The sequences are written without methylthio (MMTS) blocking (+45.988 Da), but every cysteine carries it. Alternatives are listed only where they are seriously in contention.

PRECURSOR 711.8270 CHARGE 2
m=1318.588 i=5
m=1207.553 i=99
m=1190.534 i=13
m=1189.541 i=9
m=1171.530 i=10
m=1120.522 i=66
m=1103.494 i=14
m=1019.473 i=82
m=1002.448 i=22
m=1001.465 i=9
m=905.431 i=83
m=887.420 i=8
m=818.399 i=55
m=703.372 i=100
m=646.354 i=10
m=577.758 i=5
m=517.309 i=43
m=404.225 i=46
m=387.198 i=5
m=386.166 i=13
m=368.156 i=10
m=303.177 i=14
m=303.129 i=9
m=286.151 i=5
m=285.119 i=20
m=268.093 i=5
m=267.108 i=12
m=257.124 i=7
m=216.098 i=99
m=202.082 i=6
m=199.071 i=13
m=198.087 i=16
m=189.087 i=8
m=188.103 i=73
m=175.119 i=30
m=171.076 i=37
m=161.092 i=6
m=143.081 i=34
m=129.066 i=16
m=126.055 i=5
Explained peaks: internal-TS-28 161.092, internal-TS-18 171.076, y1 175.119, a2 188.103, internal-TS 189.087, b2-18 198.087, b2-17 199.071, internal-NS 202.082, b2 216.098, b3-18 285.119, y2-17 286.151, b3 303.129, y2 303.177, b4-18 386.166, y3-17 387.198, y3 404.225, y4 517.309, y5 646.354, y6 703.372, y7 818.399, y8-18 887.420, y8 905.431, y9-18 1001.465, y9-17 1002.448, y9 1019.473, y10-17 1103.494, y10 1120.522, y11-18 1189.541, y11-17 1190.534, y11 1207.553
Sequence: NTSTNSDGEITQR
Assignment confidence: 0.99
Modified residues: none | Chemical formula: C54H91N19O26 | Calculated monoisotopic mass: 1421.6383 Da | Bond coverage: 11 of 12 | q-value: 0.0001 | Protein match: RING-type E3 ubiquitin transferase (AXG93_2294s1180, A0A176WGY8) | Taxon: Marchantia polymorpha | Observed mass: 1421.639 Da

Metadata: Sampled organism(s): Marchantia polymorpha. Proteolysis was carried out with trypsin. Instrument = Orbitrap Exploris 480; fragmentation = HCD.